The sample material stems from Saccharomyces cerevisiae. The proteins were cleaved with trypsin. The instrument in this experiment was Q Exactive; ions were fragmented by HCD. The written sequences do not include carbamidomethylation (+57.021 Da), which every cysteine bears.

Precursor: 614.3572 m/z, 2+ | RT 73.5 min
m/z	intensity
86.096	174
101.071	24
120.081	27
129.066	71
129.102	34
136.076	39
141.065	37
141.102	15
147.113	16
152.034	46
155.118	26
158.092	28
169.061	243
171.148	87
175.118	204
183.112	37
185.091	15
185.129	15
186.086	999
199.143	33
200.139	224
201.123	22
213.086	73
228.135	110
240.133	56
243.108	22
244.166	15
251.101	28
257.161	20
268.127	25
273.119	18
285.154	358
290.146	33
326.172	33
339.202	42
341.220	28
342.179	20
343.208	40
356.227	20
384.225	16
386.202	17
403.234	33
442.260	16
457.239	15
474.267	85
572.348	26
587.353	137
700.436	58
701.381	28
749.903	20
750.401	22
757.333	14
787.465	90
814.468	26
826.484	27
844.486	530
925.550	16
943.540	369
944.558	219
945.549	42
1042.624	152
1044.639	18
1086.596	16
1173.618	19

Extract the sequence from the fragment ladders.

The neutral mass is 1226.700 Da for the 2+ precursor at m/z 614.3572.

y series, read from the C-terminus, starting from water plus a proton (19.018):
y1 175.118: +156.100 = R
y2 290.146: +115.028 = D
y3 403.234: +113.088 = L/I
y4 474.267: +71.033 = A
y5 587.353: +113.086 = L/I
y6 700.436: +113.083 = L/I
y7 787.465: +87.029 = S
y8 844.486: +57.021 = G
y9 943.540: +99.054 = V
y10 1042.624: +99.084 = V
Last y -> MH+ (whole peptide): 185.08 = a gap that may be A + N, or G + Q (this step gives no order)

b series read N-terminus first; origin at a proton (1.007):
b2 186.086: +185.079 = a gap that may be A + N, or G + Q (this step gives no order)
b3 285.154: +99.068 = V
b4 384.225: +99.071 = V

That gives (185.079 Da)VVGSLLALDR; these steps do not settle the rest. Mass does not tell L from I, so L stands for either.

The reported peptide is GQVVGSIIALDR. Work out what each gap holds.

Gap 185.079 -> GQ (185.080)
Its calculated mass is 1226.698 Da, and the precursor gives 1226.700.

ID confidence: very strong, 99%
Marked peaks:
186.09	b2
844.49	y8
943.54	y9
285.15	b3
169.06	b2-NH3
200.14	int QV-CO
175.12	y1
86.10	Imm-L/I
1042.62	y10
587.35	y5
228.14	int QV
787.47	y7
171.15	int VV-CO
474.27	y4
700.44	y6
183.11	int SI-H2O
403.23	y3
290.15	y2
199.14	int VV
158.09	a2
826.48	y8-H2O
268.13	b3-NH3
101.07	Imm-Q
201.12	int SI
257.16	a3
356.23	a4
273.12	y2-NH3
386.20	y3-NH3
925.55	y9-H2O
384.23	b4
457.24	y4-NH3
185.13	int IA